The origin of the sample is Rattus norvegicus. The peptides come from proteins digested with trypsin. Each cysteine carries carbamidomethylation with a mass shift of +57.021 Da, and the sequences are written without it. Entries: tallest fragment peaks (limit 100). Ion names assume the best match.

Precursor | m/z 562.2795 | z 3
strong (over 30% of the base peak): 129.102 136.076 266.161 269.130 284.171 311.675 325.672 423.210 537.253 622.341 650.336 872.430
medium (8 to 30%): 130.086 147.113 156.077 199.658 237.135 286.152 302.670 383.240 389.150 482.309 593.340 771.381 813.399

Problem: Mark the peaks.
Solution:
- y1+ +K, 147.113
- y2+ +H, 284.171
- y3+ +V, 383.240
- y4+ +V, 482.309
- y6+ +CE, 771.381
- y7+ +T, 872.430
- b2+ +ER, 286.152
- b3+ +H, 423.210
- b4+ +N, 537.253
- b4++, 269.130
- b5+ +L, 650.336
- b5++, 325.672
- b6+ +Y, 813.399
- y1-H2O+, 129.102
- y1-NH3+, 130.086
- y2-H2O+, 266.161
- y5-H2O+, 593.340
- a5+, 622.341
- internal VH, 237.135
- internal CEV, 389.150
- immonium Y, 136.076

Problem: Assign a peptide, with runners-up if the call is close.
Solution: ERHNLYTCEVVHK (prob. 99%)

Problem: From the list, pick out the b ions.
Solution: b2, b3, b4, b5 and b6.

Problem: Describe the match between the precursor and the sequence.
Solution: The calculated value is m/z 562.2790, and the resulting error is +0.9 ppm.

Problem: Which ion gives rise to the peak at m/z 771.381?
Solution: For m/z 771.381, the assignment is y6+: the last 6 residues (CEVVHK), charge 1+.

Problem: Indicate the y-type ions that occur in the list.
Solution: y1, y2, y3, y4, y6 and y7.